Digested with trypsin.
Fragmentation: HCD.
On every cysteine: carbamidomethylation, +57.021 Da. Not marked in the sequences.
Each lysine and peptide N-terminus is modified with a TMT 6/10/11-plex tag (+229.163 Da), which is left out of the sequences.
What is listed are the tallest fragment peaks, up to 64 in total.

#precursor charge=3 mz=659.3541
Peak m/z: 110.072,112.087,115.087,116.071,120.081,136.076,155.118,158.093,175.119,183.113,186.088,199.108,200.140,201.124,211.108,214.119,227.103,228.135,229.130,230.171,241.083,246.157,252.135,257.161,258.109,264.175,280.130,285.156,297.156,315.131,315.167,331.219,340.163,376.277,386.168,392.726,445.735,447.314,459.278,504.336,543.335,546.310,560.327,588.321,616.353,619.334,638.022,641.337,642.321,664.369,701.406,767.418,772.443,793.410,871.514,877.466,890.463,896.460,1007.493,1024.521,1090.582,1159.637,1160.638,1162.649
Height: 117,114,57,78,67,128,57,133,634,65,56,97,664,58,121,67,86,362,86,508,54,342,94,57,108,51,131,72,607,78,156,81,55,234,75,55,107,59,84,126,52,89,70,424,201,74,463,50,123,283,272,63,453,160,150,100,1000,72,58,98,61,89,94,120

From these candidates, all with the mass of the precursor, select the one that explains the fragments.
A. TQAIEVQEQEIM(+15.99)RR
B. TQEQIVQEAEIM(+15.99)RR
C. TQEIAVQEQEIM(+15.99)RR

Answer: C, TQEIAVQEQEIM(+15.99)RR.

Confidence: 99%
Assigned peaks:
- 175.119: y1+
- 230.171: cleaved tag
- 638.022: prec-CH4SO+++
- 772.443: b5+
- 588.321: b3+
- 701.406: b4+
- 871.514: b6+
- 158.093: y1-NH3+
- 112.087: immonium R-NH3
- 459.278: b2+
- 331.219: b1+
- 386.168: QEQ internal
- 560.327: a3+